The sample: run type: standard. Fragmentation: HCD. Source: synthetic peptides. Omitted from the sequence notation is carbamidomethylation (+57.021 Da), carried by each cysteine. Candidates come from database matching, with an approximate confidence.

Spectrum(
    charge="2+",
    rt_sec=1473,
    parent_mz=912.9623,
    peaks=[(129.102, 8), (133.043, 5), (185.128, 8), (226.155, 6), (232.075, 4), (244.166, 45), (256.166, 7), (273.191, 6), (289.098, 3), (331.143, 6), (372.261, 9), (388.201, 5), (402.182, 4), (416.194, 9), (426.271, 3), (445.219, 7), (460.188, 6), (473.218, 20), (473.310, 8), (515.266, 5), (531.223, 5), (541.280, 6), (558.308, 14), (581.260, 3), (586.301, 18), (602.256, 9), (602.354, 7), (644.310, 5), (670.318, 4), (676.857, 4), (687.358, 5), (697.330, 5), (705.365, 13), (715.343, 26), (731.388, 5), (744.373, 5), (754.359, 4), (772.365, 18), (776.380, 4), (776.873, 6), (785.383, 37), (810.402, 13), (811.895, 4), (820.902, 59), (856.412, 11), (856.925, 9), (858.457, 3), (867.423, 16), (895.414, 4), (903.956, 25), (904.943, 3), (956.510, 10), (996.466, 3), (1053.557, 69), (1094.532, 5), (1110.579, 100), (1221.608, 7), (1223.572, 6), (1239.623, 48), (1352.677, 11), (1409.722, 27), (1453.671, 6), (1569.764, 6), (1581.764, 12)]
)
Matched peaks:
  244.166 y2
  372.261 y3
  473.310 y4
  602.354 y5
  731.388 y6
  956.510 y8
  1053.557 y9
  1110.579 y10
  1239.623 y11
  676.857 y12++
  1409.722 y13
  705.365 y13++
  1569.764 y14
  785.383 y14++
  820.902 y15++
  856.412 y16++
  185.128 b2
  256.166 b3
  416.194 b4
  473.218 b5
  586.301 b6
  715.343 b7
  772.365 b8
  1094.532 b11
  1223.572 b12
  1453.671 b14
  1581.764 b15
  129.102 y1-H2O
  226.155 y2-H2O
  1221.608 y11-H2O
  776.380 y14-H2O++
  776.873 y14-NH3++
  811.895 y15-H2O++
  697.330 b7-H2O
  754.359 b8-H2O
  388.201 a4
  558.308 a6
  744.373 a8
  903.956 precursor-H2O++
  232.075 AC internal
  289.098 ACG internal
  331.143 CGL internal
  402.182 ACGL internal
  460.188 CGLE internal
  581.260 PPQEE internal
  133.043 imm(C(cam))
First choice: LAACGLEGPPQEETKPK
Confidence in the match: near certain, 99%
Modifications: only the fixed ones
Chemical formula: C78H129N21O27S
Calculated mass: 1823.9087 Da
Error: +0.7 ppm
Bond coverage: 14 of 16